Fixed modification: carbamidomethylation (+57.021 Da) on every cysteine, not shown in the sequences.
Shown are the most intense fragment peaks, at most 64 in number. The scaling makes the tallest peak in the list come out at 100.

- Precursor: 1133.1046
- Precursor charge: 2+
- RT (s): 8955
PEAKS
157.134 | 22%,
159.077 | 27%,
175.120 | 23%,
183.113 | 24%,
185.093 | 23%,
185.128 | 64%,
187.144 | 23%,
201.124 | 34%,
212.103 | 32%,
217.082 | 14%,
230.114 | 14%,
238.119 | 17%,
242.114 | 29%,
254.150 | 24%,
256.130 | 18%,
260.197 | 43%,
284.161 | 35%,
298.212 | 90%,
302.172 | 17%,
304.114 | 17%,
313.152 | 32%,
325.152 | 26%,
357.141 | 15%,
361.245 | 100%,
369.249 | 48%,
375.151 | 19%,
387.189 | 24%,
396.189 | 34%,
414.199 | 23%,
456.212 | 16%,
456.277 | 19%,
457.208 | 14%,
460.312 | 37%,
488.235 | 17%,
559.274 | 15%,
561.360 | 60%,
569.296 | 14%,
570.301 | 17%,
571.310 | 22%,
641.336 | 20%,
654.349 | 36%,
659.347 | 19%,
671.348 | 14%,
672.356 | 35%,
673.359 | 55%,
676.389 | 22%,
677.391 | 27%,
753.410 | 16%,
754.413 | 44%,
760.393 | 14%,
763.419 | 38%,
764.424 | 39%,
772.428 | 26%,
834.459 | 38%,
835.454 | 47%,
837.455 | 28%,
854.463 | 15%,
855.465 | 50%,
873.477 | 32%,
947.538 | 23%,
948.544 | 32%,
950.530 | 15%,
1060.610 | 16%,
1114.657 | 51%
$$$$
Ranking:
* ASATTVTGTTNEALLASDTVTLK - almost certain, 99%
Share of listed intensity explained: 39%
Cleavages seen: 10 of 22
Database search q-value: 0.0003
Specificity: one end was not made by the enzyme
Order not fixed by the main ion series: A1-S2, T4-L14, L22-K23
Fragment annotation:
  260.197 y2
  361.245 y3
  460.312 y4
  561.360 y5
  676.389 y6
  763.419 y7
  834.459 y8
  947.538 y9
  159.077 b2
  230.114 b3
  212.103 b3-H2O
  313.152 b4-H2O
  414.199 b5-H2O
  284.161 int. TTV-H2O
  298.212 int. ALL
  302.172 int. TTV
  304.114 int. SDT
  369.249 int. ALLA
  375.151 int. ASDT
  387.189 int. LASD

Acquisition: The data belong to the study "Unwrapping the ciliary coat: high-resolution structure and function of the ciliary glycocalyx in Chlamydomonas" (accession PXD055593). Material from Chlamydomonas reinhardtii was analysed. enzyme=trypsin. MS/MS on Q Exactive HF, fragmentation by HCD.